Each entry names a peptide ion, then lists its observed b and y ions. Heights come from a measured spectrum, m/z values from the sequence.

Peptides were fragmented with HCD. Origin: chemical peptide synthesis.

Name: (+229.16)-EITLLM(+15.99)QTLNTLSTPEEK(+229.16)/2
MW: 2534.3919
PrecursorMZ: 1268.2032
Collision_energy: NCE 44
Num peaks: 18
359.213 97 b1
376.276 40 y1
472.297 59 b2
505.318 25 y2
573.345 100 b3
634.361 7 y3
686.429 79 b4
731.414 92 y4
799.513 55 b5
832.461 15 y5
919.493 18 y6
946.548 6 b6
1032.578 10 y7
1074.607 3 b7
1133.625 4 y8
1175.654 2 b8
1247.668 4 y9
1360.752 2 y10

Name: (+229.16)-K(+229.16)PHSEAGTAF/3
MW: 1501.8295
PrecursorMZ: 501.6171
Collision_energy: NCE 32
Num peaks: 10
166.086 64 y1
237.123 16 y2
411.274 15 b3^2
454.790 9 b4^2
519.311 38 b5^2
554.829 31 b6^2
583.340 83 b7^2
587.428 14 b1
633.864 100 b8^2
669.383 50 b9^2

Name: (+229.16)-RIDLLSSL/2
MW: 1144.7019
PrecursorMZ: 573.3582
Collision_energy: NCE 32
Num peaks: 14
132.102 100 y1
219.134 68 y2
306.166 19 y3
364.237 36 b4^2
386.271 6 b1
420.779 55 b5^2
464.295 72 b6^2
507.811 64 b7^2
532.334 4 y5
614.382 15 b3
727.466 8 b4
840.550 13 b5
927.582 8 b6
1014.615 4 b7

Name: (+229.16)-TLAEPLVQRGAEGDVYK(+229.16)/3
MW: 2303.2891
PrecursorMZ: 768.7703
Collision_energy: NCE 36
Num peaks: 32
331.218 45 b1
376.276 49 y1
444.302 34 b2
515.339 38 b3
539.339 31 y2
612.333 4 y9^2
619.377 18 b9^2
638.407 66 y3
644.382 100 b4
647.888 3 b10^2
676.362 5 y10^2
683.406 4 b11^2
725.896 4 y11^2
741.434 8 b5
747.927 18 b12^2
753.434 8 y4
810.456 33 y5
830.965 84 y13^2
833.952 69 b14^2
854.518 37 b6
883.486 9 b15^2
895.486 13 y14^2
931.004 22 y15^2
939.498 12 y6
953.587 23 b7
965.018 8 b16^2
987.547 29 y16^2
1010.536 7 y7
1067.557 42 y8
1081.646 5 b8
1660.922 3 y13
1666.896 3 b14

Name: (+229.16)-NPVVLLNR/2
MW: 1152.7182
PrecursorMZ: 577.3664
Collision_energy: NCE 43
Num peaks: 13
175.119 70 y1
289.162 12 y2
344.213 100 b1
402.246 9 y3
441.266 17 b2
515.330 14 y4
540.334 59 b3
614.398 18 y5
639.403 71 b4
713.467 7 y6
752.487 27 b5
810.520 50 y7
865.571 3 b6

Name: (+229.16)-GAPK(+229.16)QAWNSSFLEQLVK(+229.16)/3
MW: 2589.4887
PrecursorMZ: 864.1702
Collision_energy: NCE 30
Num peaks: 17
376.276 100 y1
475.344 67 y2
506.321 33 b6^2
588.428 33 y3
599.361 33 b7^2
656.382 67 b8^2
699.898 33 b9^2
716.487 67 y4
743.414 67 b10^2
816.949 100 b11^2
845.529 67 y5
873.491 100 b12^2
938.012 100 b13^2
958.613 33 y6
1002.041 100 b14^2
1058.583 67 b15^2
1108.117 67 b16^2

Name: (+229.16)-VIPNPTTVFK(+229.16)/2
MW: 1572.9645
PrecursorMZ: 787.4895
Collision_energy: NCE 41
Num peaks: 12
329.239 100 b1
376.276 31 y1
442.323 46 b2
523.344 29 y2
539.375 2 b3
622.413 13 y3
653.418 8 b4
723.460 11 y4
921.561 30 y6
1035.604 9 y7
1132.656 29 y8
1245.740 3 y9

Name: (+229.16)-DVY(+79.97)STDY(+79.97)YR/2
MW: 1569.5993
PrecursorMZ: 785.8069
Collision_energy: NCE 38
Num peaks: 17
175.119 84 y1
338.182 22 y2
345.197 100 b1
444.266 32 b2
564.178 5 y7^2
581.212 84 y3
687.295 23 b3
696.239 11 y4
774.327 9 b4
797.287 10 y5
875.375 7 b5
884.319 13 y6
990.402 56 b6
1127.348 9 y7
1226.417 18 y8
1233.432 9 b7
1396.495 5 b8

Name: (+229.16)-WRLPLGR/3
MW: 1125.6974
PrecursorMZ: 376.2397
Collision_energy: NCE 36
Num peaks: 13
175.119 39 y1
221.642 17 y4^2
232.140 21 y2
286.679 56 b2^2
343.221 9 b3^2
345.224 32 y3
356.235 7 y6^2
391.747 6 b4^2
416.250 23 b1
442.277 100 y4
448.289 4 b5^2
572.351 1 b2
711.462 2 y6